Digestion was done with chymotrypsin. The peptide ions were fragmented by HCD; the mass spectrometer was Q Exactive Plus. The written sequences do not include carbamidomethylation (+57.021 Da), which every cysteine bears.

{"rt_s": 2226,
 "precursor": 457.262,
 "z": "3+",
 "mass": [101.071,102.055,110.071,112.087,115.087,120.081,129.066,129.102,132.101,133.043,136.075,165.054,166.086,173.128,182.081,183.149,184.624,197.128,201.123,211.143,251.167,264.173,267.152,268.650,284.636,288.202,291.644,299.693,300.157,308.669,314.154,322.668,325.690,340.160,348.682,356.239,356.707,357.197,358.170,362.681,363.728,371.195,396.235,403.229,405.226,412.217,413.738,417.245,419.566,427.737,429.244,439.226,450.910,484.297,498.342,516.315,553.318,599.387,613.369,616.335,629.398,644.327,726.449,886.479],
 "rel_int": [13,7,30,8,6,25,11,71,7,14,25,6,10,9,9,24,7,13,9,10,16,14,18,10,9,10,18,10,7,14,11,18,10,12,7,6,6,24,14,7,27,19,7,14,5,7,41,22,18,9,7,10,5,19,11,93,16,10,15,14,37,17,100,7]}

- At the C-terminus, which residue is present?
  The residue is leucine or isoleucine (L/I).

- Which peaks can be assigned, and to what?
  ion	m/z
y1 +L	132.101
y2 +R	288.202
y3 +E	417.245
y4 +V	516.315
y5 +I	629.398
y6 +P	726.449
y6²⁺	363.728
y7 +C	886.479
y10³⁺ +KAQ	405.226
b3 +RKA	356.239
b4 +Q	484.297
b5 +C	644.327
b5²⁺	322.668
b6²⁺ +P	371.195
b7²⁺ +I	427.737
b5-NH3²⁺	314.154
b6-NH3²⁺	362.681
a5	616.335
immonium Q	101.071
immonium E	102.055
immonium R-NH3	112.087
immonium C(cam)	133.043

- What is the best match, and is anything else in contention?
  RKAQCPIVERL
Conf.: high
Could also be: none in contention